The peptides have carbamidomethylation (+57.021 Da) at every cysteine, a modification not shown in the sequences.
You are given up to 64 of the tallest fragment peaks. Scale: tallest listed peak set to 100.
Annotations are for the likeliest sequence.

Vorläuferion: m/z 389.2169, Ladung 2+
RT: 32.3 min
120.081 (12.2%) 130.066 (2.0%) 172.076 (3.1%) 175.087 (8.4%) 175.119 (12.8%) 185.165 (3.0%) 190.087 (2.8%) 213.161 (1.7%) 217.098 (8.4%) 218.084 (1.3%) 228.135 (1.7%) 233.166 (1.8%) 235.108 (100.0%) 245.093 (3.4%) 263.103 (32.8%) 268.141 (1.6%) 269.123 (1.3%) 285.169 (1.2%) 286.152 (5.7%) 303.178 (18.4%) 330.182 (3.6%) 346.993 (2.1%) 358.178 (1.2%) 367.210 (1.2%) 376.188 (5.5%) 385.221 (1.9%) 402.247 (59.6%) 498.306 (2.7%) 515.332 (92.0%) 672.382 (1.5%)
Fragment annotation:
175.119  y(1) +R
303.178  y(2) +Q
402.247  y(3) +V
515.332  y(4) +L
263.103  b(2) +DF
376.188  b(3) +L
285.169  y(2)-H2O
286.152  y(2)-NH3
385.221  y(3)-NH3
498.306  y(4)-NH3
245.093  b(2)-H2O
358.178  b(3)-H2O
235.108  a(2)
185.165  int. LV-CO
213.161  int. LV
228.135  int. VQ
120.081  Imm-F
Rank 1: DFLVQR, high, 95%
Theoretical neutral mass: 776.4181 Da
Explained intensity: 90%
Backbone bonds with an ion: 4 of 5
Measured neutral mass: 776.419 Da

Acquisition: Biological source: Homo sapiens. Fragmentation technique: HCD.